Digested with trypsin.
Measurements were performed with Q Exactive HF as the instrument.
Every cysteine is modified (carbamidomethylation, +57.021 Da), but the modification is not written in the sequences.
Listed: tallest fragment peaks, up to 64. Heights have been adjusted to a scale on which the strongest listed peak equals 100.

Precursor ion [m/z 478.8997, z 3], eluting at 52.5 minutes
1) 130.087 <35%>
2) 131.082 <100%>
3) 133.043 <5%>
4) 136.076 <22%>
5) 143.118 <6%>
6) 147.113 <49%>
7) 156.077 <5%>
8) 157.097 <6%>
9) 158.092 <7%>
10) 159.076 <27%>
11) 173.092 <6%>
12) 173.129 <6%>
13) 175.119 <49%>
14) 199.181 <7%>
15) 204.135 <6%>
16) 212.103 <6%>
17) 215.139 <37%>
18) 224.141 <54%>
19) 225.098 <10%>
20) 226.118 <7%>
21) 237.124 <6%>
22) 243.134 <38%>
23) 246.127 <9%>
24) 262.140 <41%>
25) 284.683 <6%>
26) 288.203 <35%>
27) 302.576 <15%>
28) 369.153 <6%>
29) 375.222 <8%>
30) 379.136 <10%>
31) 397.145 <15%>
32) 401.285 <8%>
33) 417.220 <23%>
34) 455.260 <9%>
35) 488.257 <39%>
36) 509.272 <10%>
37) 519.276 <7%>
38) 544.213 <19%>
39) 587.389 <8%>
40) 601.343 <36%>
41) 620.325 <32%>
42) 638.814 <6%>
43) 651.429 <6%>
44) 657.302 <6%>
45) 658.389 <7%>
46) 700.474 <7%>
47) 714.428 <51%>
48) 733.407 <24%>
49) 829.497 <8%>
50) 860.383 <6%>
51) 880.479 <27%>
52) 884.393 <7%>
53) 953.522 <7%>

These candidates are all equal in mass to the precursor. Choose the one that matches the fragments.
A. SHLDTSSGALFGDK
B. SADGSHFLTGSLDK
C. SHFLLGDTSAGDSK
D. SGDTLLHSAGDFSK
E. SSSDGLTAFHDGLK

B
Matched b and y ions stand at 3 for A, 10 for B, 3 for C, 1 for D and 1 for E.

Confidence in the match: 0.99
Assigned peaks: 131.082: a(2); 147.113: y(1); 262.140: y(2); 130.087: y(1)-17; 620.325: y(6); 880.479: y(8); 159.076: b(2); 733.407: y(7); 397.145: internal DGSH; 509.272: y(9)^2; 375.222: y(3); 519.276: y(5); 638.814: y(12)^2